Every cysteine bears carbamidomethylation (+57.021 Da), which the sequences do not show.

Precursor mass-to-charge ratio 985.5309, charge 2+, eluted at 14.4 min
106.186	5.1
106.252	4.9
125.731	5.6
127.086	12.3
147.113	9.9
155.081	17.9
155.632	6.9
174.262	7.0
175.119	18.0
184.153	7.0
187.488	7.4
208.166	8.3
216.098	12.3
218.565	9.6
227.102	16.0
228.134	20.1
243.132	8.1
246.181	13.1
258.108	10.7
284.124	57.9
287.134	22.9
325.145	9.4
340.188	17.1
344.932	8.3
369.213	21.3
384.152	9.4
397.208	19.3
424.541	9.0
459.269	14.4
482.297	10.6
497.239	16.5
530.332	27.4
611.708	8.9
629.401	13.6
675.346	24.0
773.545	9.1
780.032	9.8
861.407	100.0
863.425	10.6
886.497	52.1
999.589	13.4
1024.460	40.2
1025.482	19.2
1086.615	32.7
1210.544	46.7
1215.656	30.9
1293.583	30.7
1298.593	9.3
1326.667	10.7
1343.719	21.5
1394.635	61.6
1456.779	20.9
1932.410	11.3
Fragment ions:
- y1, 147.113
- y2, 246.181
- y5, 530.332
- y6, 629.401
- y9, 886.497
- y10, 999.589
- y11, 1086.615
- y12, 1215.656
- y13, 1343.719
- y14, 1456.779
- b2, 228.134
- b5-NH3, 497.239
- GEA internal, 258.108
- TGQ internal, 287.134
Putative peptide: LNTGQIQESIGEAVNGIVK (prob. 0.99)
Calculated monoisotopic mass: 1969.0480 Da | Mass error: -0.4 ppm | Intensity explained: 30% | Backbone bonds with an ion: 11 of 18 | Measured neutral mass: 1969.047 Da | Order taken from the database: L1-N2, T3-Q5, G11-A13, N15-I17

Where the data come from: Proteins were subjected to digestion with trypsin. The instrument used was Orbitrap Fusion Lumos.